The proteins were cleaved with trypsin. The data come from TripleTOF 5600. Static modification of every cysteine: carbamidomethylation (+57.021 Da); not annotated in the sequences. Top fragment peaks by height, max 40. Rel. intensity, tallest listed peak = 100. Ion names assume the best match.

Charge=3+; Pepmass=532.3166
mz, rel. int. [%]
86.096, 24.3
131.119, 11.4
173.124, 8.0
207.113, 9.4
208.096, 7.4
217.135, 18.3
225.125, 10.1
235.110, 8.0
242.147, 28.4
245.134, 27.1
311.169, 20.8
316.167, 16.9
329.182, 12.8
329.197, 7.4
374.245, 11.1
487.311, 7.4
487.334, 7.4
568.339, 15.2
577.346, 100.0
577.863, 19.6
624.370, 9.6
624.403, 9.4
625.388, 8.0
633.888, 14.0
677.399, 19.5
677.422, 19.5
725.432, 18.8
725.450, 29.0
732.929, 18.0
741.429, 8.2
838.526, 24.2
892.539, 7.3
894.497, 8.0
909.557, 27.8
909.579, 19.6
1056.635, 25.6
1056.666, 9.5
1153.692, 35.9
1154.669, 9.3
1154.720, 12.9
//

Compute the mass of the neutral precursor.
Taking the proton mass 1.00728 off the m/z and then multiplying by 3 gives 1593.928 Da.

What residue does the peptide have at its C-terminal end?
K = lysine.

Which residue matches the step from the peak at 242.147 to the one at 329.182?
Spacing 87.035 -> serine (S), residue mass 87.032.

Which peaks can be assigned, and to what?
86.096 immonium L/I, 225.125 b2-NH3, 242.147 b2, 311.169 b3-H2O, 316.167 internal PFA, 329.182 b3, 374.245 y3, 487.334 y4, 568.339 y10-H2O 2+, 577.346 y10 2+, 624.370 y5, 633.888 y11 2+, 677.399 y12 2+, 725.432 y6, 732.929 y13-NH3 2+, 741.429 y13 2+, 838.526 y7, 892.539 y8-NH3, 909.557 y8, 1056.635 y9, 1153.692 y10

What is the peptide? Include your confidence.
LQSLPFALTHLNLK
P(correct): 99%

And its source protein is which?
Protein scribble homolog (SCRIB, Q14160), residues 370 to 383.

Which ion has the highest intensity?
The m/z 577.346 peak is y10 2+, meaning the last 10 residues (PFALTHLNLK), charge 2+.